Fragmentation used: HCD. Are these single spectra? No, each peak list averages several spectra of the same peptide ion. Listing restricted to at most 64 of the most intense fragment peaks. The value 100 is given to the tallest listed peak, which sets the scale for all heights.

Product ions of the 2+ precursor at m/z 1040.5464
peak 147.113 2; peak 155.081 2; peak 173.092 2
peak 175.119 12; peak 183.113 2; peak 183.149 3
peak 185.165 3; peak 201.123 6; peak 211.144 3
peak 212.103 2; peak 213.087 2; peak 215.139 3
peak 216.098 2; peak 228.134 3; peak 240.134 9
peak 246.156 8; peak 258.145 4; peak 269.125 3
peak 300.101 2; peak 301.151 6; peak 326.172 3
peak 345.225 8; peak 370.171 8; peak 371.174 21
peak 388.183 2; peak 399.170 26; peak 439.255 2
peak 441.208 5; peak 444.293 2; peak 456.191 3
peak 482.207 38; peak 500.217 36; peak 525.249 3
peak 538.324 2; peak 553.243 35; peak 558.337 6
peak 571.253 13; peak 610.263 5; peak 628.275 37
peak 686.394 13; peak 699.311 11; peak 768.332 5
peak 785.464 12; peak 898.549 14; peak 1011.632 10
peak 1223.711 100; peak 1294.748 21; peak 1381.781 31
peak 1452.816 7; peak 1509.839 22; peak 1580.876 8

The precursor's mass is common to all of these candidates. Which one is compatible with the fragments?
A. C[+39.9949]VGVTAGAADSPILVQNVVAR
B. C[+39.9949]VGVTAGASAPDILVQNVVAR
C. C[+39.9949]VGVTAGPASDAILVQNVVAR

B, sequence C[+39.9949]VGVTAGASAPDILVQNVVAR. Matches among the b and y ions: 19 for A, 21 for B and 17 for C.

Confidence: secure
Explained peaks: 175.119 = y1 | 246.156 = y2 | 345.225 = y3 | 444.293 = y4 | 558.337 = y5 | 686.394 = y6 | 785.464 = y7 | 898.549 = y8 | 1011.632 = y9 | 1223.711 = y11 | 1294.748 = y12 | 1381.781 = y13 | 1452.816 = y14 | 1509.839 = y15 | 1580.876 = y16 | 300.101 = b3 | 399.170 = b4 | 500.217 = b5 | 571.253 = b6 | 628.275 = b7 | 699.311 = b8 | 482.207 = b5-H2O | 553.243 = b6-H2O | 610.263 = b7-H2O | 768.332 = b9-H2O | 371.174 = a4 | 155.081 = int. TA-H2O | 173.092 = int. TA | 183.113 = int. VT-H2O | 201.123 = int. VT | 213.087 = int. PD | 216.098 = int. GAS | 228.134 = int. VQ | 240.134 = int. GVT-H2O | 258.145 = int. GVT | 301.151 = int. TAGA | 326.172 = int. PDI | 439.255 = int. PDIL | 538.324 = int. PDILV